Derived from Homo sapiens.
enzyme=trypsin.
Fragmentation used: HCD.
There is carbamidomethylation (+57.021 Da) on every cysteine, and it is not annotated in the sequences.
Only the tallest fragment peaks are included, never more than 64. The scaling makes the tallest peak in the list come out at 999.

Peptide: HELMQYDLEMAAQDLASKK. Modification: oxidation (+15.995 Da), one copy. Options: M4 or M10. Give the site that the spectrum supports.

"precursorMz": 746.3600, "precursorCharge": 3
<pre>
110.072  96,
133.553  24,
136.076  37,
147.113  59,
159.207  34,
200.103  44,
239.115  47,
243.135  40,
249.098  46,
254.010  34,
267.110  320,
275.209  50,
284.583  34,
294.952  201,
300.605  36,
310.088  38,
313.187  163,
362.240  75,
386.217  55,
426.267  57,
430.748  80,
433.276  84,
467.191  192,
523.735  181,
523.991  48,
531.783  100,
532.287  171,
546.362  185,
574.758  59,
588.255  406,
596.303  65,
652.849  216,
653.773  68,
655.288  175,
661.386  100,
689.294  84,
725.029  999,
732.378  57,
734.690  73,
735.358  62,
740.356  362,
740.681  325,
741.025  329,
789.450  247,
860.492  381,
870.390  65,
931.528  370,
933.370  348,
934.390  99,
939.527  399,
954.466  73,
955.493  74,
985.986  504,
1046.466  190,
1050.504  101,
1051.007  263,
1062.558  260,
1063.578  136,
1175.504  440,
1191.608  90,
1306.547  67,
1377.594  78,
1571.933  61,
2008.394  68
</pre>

The modification lies on M4, hence HELM[+15.9949]QYDLEMAAQDLASKK. A fit to b(9)++ at 588.255, b(7) at 933.370 and b(9) at 1175.504 is obtained with M4 and not with M10.

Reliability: 0.99
Fragment annotation: 110.072 Imm-H | 136.076 Imm-Y | 147.113 y(1) | 200.103 internal AQ | 239.115 a(2) | 243.135 internal EL | 249.098 b(2)-H2O | 267.110 b(2) | 275.209 y(2) | 362.240 y(3) | 386.217 y(7)-H2O++ | 430.748 y(8)++ | 433.276 y(4) | 467.191 b(7)++ | 523.735 b(8)++ | 531.783 y(10)++ | 546.362 y(5) | 588.255 b(9)++ | 596.303 y(11)++ | 652.849 y(12)++ | 653.773 b(10)++ | 655.288 b(5) | 661.386 y(6) | 689.294 b(11)++ | 725.029 parent-CH4SO+++ | 740.356 parent-H2O+++ | 740.681 parent-NH3+++ | 789.450 y(7) | 860.492 y(8) | 931.528 y(9) | 933.370 b(7) | 985.986 y(17)++ | 1046.466 b(8) | 1050.504 y(18)++ | 1062.558 y(10) | 1175.504 b(9) | 1191.608 y(11) | 1306.547 b(10) | 1377.594 b(11)